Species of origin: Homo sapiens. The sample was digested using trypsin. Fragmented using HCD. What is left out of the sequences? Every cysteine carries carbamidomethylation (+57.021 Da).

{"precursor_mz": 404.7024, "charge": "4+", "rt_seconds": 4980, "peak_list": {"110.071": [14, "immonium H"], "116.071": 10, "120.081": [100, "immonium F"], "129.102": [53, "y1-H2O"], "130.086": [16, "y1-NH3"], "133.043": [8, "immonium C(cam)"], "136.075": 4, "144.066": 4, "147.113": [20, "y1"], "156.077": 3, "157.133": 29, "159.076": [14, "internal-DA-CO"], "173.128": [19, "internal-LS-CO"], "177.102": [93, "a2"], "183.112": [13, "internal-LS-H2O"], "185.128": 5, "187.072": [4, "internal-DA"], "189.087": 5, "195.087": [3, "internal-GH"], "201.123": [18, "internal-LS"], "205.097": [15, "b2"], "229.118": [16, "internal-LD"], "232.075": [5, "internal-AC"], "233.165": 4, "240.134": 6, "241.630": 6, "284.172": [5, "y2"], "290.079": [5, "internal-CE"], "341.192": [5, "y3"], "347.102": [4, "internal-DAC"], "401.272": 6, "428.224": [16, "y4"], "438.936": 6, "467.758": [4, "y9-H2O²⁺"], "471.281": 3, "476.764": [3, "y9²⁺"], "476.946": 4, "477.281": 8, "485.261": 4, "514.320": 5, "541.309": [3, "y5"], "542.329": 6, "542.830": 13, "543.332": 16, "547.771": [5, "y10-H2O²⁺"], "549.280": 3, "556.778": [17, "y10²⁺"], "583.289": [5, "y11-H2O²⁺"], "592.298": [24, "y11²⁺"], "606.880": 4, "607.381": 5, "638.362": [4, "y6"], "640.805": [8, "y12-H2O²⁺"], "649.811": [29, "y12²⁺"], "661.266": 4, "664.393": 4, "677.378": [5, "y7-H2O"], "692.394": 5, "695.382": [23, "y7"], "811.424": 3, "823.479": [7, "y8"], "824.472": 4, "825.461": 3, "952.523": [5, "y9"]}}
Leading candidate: GFLDACEKGPLSGHK
Assignment confidence: 99%
Other possibilities: none
Mods: only the fixed ones; Theoretical neutral mass: 1614.7824 Da; Precursor mass error: -1.2 ppm; Matched intensity: 76%; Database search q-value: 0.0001; From protein: Elongation factor G, mitochondrial (GFM1, Q96RP9); Order not fixed by the main ion series: G1-F2